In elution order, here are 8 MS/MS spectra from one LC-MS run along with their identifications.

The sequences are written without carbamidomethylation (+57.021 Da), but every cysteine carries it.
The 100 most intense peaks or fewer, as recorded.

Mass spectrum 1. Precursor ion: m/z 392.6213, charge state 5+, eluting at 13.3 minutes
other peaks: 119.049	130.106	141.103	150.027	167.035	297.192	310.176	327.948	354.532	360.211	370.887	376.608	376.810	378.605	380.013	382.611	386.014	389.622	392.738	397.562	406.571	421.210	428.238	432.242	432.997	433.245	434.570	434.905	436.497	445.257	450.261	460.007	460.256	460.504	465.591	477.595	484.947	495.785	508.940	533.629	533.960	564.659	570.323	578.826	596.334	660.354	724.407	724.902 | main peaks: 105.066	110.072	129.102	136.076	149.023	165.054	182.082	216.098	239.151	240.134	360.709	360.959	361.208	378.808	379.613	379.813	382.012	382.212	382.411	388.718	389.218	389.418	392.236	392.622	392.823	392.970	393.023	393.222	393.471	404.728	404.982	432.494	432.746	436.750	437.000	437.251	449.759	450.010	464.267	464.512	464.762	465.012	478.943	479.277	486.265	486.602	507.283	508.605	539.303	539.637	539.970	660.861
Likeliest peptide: SQKPAKEGPRLSKNQKY
Probability correct: 99%
Molecular formula: C85H143N27O26 | Species: Homo sapiens | Precursor neutral mass: 1958.070 Da | Residues whose order the peaks leave open: S1-Q2, P4-A5, G8-Q15
Peak assignments: 136.076: imm Y, 182.082: y1+, 216.098: b2+, 310.176: y2+, 389.218: precursor-NH3^5, 389.418: precursor-NH3^5 isotope, 389.622: precursor-NH3^5 2nd isotope, 392.622: precursor^5, 392.823: precursor^5 isotope, 393.023: precursor^5 2nd isotope, 397.562: y10+++, 421.210: y3-NH3+, 432.242: y7-NH3++, 539.303: y14+++, 539.637: y14+++ isotope, 539.970: y14+++ 2nd isotope, 660.354: y11++, 660.861: y11++ isotope, 724.407: y12++, 724.902: y12++ isotope

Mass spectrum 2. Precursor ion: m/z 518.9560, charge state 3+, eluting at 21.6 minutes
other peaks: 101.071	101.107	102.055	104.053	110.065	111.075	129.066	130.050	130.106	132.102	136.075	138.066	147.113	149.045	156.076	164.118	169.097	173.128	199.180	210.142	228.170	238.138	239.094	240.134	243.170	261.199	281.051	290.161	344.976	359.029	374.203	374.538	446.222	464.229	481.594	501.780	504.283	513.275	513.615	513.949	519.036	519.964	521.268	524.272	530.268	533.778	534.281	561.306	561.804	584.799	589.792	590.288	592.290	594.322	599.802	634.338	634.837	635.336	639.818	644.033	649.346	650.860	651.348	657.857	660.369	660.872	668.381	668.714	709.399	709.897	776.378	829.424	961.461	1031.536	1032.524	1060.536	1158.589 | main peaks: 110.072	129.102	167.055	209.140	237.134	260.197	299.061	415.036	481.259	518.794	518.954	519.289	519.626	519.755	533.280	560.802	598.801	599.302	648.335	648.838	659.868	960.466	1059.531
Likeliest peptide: HVASKRGNTNMVKL
Probability correct: 90%
Molecular formula: C65H115N23O19S | Species: Homo sapiens | Precursor neutral mass: 1553.846 Da | Residues whose order the peaks leave open: A3-N10
Peak assignments: 101.107: imm K, 104.053: imm M, 110.065: b2-H2O++, 110.072: imm H, 111.075: imm H isotope, 132.102: y1+, 209.140: a2+, 210.142: a2+ isotope, 237.134: b2+, 238.138: b2+ isotope, 243.170: y2-NH3+, 260.197: y2+, 261.199: y2+ isotope, 290.161: b3-H2O+, 513.275: precursor-NH3+++, 518.954: precursor+++, 519.289: precursor+++ isotope, 519.626: precursor+++ 2nd isotope, 519.964: precursor+++ 3rd isotope, 524.272: b10-H2O++, 533.280: b10++, 533.778: b10++ isotope, 534.281: b10++ 2nd isotope, 589.792: b11-H2O++, 590.288: b11-NH3++, 598.801: b11++, 599.302: b11++ isotope, 599.802: b11++ 2nd isotope, 639.818: b12-NH3++, 648.335: b12++, 648.838: b12++ isotope, 650.860: y12-H2O++, 651.348: y12-NH3++, 659.868: y12++, 660.369: y12++ isotope, 660.872: y12++ 2nd isotope, 709.399: y13++, 709.897: y13++ isotope

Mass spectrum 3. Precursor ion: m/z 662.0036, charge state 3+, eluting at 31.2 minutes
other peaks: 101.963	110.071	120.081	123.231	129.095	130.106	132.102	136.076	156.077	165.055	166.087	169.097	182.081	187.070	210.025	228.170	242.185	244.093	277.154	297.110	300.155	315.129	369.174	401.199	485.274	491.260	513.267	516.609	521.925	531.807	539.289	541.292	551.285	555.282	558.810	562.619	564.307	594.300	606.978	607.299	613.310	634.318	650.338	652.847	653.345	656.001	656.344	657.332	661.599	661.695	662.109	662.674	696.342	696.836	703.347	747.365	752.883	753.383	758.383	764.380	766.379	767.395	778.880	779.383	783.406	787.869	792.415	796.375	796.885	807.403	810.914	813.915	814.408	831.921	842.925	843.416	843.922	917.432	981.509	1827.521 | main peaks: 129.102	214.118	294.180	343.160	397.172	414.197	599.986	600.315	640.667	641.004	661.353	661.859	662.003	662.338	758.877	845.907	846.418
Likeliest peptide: ADIKM(ox)ENGKSKGCGVVKF
Probability correct: 90%
Molecular formula: C84H142N24O27S2 | Species: Homo sapiens | Precursor neutral mass: 1982.989 Da | Residues whose order the peaks leave open: A1-D2, M5-K9, S10-K11, G12-V15
Peak assignments: 120.081: imm F, 166.087: y1+, 187.070: b2+, 277.154: y2-NH3+, 294.180: y2+, 300.155: b3+, 491.260: y9++, 640.667: precursor-CH4SO+++, 641.004: precursor-CH4SO+++ isotope, 656.001: precursor-H2O+++, 662.003: precursor+++, 662.338: precursor+++ isotope, 662.674: precursor+++ 2nd isotope, 696.342: y13-H2O++, 696.836: y13-NH3++, 766.379: y7+, 778.880: y14++, 779.383: y14++ isotope, 787.869: b15-NH3++, 796.375: b15++, 842.925: y15++, 845.907: b16++, 981.509: y9+

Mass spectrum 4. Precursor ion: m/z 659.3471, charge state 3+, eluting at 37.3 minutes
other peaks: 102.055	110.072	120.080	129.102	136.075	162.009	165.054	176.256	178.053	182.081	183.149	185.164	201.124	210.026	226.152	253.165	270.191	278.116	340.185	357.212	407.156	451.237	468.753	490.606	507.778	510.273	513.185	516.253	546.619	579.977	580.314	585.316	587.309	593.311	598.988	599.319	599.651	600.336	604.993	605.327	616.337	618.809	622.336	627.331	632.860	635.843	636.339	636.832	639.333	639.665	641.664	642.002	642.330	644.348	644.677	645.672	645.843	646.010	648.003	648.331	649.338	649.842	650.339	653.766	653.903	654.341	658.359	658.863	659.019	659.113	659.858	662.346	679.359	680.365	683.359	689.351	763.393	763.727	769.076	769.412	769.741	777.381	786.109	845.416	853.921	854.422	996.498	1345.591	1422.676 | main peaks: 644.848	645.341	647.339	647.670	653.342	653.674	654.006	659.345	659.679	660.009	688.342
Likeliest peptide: IRMTADGRLPADQRRGY
Probability correct: 99%
Molecular formula: C82H138N30O25S | Species: Homo sapiens | Precursor neutral mass: 1975.019 Da | Residues whose order the peaks leave open: I1-R2, T4-D6, P10-D12, Q13-G16
Peak assignments: 136.075: imm Y, 182.081: y1+, 201.124: b3++, 253.165: b2-NH3+, 270.191: b2+, 340.185: y5++, 451.237: b8++, 507.778: b9++, 616.337: y10++, 635.843: y11-H2O++, 636.339: y11-H2O++ isotope, 644.848: y11++, 649.338: b12++, 649.842: b12++ isotope, 650.339: b12++ 2nd isotope, 653.342: precursor-H2O+++, 653.674: precursor-NH3+++, 654.006: precursor-NH3+++ isotope, 654.341: precursor-NH3+++ 2nd isotope, 659.345: precursor+++, 659.679: precursor+++ isotope, 660.009: precursor+++ 2nd isotope, 679.359: y5+, 680.365: y5+ isotope, 688.342: b6+, 689.351: b6+ isotope, 845.416: y15-NH3++, 853.921: y15++, 854.422: y15++ isotope

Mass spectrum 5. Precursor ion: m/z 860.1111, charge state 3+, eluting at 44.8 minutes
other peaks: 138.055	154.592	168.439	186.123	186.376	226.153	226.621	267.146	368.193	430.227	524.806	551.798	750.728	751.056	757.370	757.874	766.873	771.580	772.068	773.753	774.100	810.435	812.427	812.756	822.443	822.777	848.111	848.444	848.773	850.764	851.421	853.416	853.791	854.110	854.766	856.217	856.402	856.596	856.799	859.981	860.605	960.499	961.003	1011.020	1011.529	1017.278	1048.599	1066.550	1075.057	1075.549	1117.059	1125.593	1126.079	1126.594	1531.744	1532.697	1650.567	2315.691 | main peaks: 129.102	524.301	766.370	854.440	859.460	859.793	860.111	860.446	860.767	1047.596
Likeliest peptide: (ac)-TGKTQTSNVTNKNDPKSINSRVF
Probability correct: 90%
Molecular formula: C108H180N34O39 | Species: Homo sapiens | Precursor neutral mass: 2577.311 Da | Residues whose order the peaks leave open: G2-K3, S7-V9, T10-D14, P15-K16, S17-F23
Peak assignments: 186.123: internal-GK, 226.153: internal-PK, 430.227: b4+, 524.301: y9++, 524.806: y9++ isotope, 757.370: b14-H2O++, 757.874: b14-H2O++ isotope, 766.370: b14++, 766.873: b14++ isotope, 810.435: y14++, 812.427: y22+++, 812.756: y22+++ isotope, 822.443: y7+, 854.110: precursor-H2O+++, 854.440: precursor-H2O+++ isotope, 860.111: precursor+++, 860.446: precursor+++ isotope, 960.499: y17++, 961.003: y17++ isotope, 1011.020: y18++, 1011.529: y18++ isotope, 1047.596: y9+, 1048.599: y9+ isotope, 1066.550: y19-NH3++, 1075.057: y19++, 1117.059: y20-NH3++, 1125.593: y20++, 1531.744: b14+

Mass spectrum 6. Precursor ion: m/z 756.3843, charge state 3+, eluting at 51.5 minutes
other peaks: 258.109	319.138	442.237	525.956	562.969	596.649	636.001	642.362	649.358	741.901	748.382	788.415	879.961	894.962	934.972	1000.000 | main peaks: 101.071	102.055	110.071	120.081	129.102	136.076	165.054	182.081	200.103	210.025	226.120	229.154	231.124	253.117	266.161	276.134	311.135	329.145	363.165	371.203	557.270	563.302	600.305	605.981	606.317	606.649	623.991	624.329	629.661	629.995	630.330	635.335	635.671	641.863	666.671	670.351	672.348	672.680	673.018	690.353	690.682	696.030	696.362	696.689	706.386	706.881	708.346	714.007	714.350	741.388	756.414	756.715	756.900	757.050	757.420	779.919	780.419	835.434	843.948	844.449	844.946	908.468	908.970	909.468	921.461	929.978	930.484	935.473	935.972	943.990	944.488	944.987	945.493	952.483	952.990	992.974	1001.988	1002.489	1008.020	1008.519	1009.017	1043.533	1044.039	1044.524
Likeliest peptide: AGNKADLASKRAVEFQEAQAY
Probability correct: 99%
Molecular formula: C98H155N29O33 | Species: Homo sapiens | Precursor neutral mass: 2266.131 Da | Residues whose order the peaks leave open: A1-K4, S9-V13
Peak assignments: 101.071: a2+, 102.055: imm E, 120.081: imm F, 136.076: imm Y, 182.081: y1+, 200.103: internal-AQ, 253.117: y2+, 258.109: internal-QE, 276.134: internal-FQ, 311.135: internal-QEA-H2O, 329.145: internal-QEA, 363.165: y3-H2O+, 371.203: b4+, 442.237: b5+, 557.270: b6+, 641.863: b13++, 642.362: b13++ isotope, 670.351: b7+, 706.386: b14++, 741.388: b8+, 779.919: b15++, 780.419: b15++ isotope, 835.434: b16-NH3++, 843.948: b16++, 844.449: b16++ isotope, 844.946: b16++ 2nd isotope, 908.468: b17++, 908.970: b17++ isotope, 909.468: b17++ 2nd isotope, 935.473: b18-NH3++, 935.972: b18-NH3++ isotope, 943.990: b18++, 944.488: b18++ isotope, 944.987: b18++ 2nd isotope, 945.493: b18++ 3rd isotope, 1008.020: b19++, 1008.519: b19++ isotope, 1009.017: b19++ 2nd isotope, 1043.533: b20++, 1044.039: b20++ isotope

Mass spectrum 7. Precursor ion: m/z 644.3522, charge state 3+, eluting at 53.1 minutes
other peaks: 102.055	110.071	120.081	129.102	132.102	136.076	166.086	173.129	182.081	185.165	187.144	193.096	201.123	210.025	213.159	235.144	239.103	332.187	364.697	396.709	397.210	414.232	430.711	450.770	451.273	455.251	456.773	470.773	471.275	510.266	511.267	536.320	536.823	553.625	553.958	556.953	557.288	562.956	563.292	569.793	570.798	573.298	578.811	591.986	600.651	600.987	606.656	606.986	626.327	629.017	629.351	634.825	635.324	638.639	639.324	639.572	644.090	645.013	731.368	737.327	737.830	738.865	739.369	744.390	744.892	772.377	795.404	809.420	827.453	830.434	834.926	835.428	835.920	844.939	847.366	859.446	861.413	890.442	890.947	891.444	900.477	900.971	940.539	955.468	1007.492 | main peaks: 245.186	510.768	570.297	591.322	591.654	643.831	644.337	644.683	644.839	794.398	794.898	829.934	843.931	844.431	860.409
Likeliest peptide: TVRTDTGEPMGRGTKVIL
Probability correct: 99%
Molecular formula: C81H143N25O27S | Species: Homo sapiens | Precursor neutral mass: 1930.035 Da | Residues whose order the peaks leave open: T1-V2, R3-D5, T6-G7, P9-K15
Peak assignments: 102.055: imm E, 132.102: y1+, 173.129: a2+, 201.123: b2+, 245.186: y2+, 430.711: b8++, 536.320: y10++, 536.823: y10++ isotope, 573.298: b5+, 731.368: b7+, 794.398: b15++, 794.898: b15++ isotope, 795.404: b15++ 2nd isotope, 834.926: b16-H2O++, 835.428: b16-H2O++ isotope, 843.931: b16++, 844.431: b16++ isotope, 844.939: b16++ 2nd isotope, 860.409: b8+, 861.413: b8+ isotope, 900.477: b17++, 900.971: b17++ isotope

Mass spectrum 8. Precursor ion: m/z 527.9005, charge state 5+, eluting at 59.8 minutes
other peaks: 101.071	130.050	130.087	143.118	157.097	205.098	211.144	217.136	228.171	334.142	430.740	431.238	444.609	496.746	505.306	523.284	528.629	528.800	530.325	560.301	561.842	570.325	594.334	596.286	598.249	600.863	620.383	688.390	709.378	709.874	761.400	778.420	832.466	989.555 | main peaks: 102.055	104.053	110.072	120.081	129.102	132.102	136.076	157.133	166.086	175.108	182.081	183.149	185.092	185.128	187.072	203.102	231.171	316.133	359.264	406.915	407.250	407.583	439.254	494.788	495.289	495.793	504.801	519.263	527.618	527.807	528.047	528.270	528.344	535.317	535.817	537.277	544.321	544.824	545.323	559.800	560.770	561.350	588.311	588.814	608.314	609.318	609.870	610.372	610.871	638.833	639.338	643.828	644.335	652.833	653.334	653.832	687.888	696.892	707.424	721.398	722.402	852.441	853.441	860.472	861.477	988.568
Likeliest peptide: IAVKAHSPQGEGEIPLHRGEAVKVL
Probability correct: 99%
Molecular formula: C117H195N35O34 | Species: Homo sapiens | Precursor neutral mass: 2634.466 Da | Residues whose order the peaks leave open: I1-A2, V3-H6, P8-G10, H17-V22
Peak assignments: 101.071: imm Q, 102.055: imm E, 110.072: imm H, 132.102: y1+, 157.133: a2+, 185.128: b2+, 231.171: y2+, 359.264: y3+, 406.915: y11+++, 407.250: internal-LHR, 444.609: y12+++, 504.801: y9++, 505.306: y9++ isotope, 559.800: b11++, 560.301: b11++ isotope, 561.350: y10++, 588.311: b12++, 588.814: b12++ isotope, 598.249: internal-PQGEGE, 600.863: y11-H2O++, 609.870: y11++, 610.372: y11++ isotope, 610.871: y11++ 2nd isotope, 620.383: b6+, 643.828: b13-H2O++, 644.335: b13-H2O++ isotope, 652.833: b13++, 653.334: b13++ isotope, 653.832: b13++ 2nd isotope, 707.424: b7+, 709.378: b14++, 709.874: b14++ isotope, 989.555: b10+

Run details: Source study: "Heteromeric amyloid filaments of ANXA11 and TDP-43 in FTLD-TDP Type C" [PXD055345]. The sample is from Homo sapiens. Recorded for this sample: material: prefrontal cortex, sarkosyl-insoluble filament extract; clinical group: FTLD-TDP type C; extract: sarkosyl-insoluble, chymotrypsin digest; fraction: 4. Protease for the digest: chymotrypsin. MS2 spectra: HCD, acquired on Q Exactive Plus.